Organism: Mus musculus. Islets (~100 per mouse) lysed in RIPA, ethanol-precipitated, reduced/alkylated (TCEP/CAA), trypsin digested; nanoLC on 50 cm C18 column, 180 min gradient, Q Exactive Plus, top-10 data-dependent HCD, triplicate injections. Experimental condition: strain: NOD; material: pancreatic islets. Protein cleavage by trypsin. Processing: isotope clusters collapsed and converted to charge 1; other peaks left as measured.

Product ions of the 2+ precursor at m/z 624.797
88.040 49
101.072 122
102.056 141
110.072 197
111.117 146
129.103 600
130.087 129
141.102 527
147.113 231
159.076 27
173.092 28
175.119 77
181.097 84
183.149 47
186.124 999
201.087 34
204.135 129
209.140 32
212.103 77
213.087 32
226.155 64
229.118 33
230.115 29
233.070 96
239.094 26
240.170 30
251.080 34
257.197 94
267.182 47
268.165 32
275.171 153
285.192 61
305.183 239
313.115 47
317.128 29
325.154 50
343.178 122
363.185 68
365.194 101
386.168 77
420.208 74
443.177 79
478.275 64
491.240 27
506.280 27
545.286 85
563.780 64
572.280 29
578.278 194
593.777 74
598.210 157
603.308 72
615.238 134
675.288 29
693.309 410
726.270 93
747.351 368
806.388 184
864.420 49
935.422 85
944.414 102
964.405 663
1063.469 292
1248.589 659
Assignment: [Carbamidomethyl]-KVGC[Carbamidomethyl]PTEDTGK (fair, 80%); K[Carbamidomethyl]VGC[Carbamidomethyl]PTEDTGK (speculative, 10%)
Protein: Bile salt-activated lipase (Cel, Q64285)
Residues: 263-273
Observed mass: 1247.579 Da
Interpreted peaks under the best match: 186.124 is b1, 964.405 is y9, 1248.589 is precursor, 129.103 is y1-H2O, 747.351 is y7, 1063.469 is y10, 305.183 is y3, 147.113 is y1, 102.056 is E immonium, 130.087 is y1-NH3, 204.135 is y2, 944.414 is b8, 257.197 is a2, 443.177 is PTED internal, 420.208 is y4, 285.192 is b2, 88.040 is D immonium, 267.182 is b2-H2O, 268.165 is b2-NH3, 317.128 is VGC[Carbamidomethyl] internal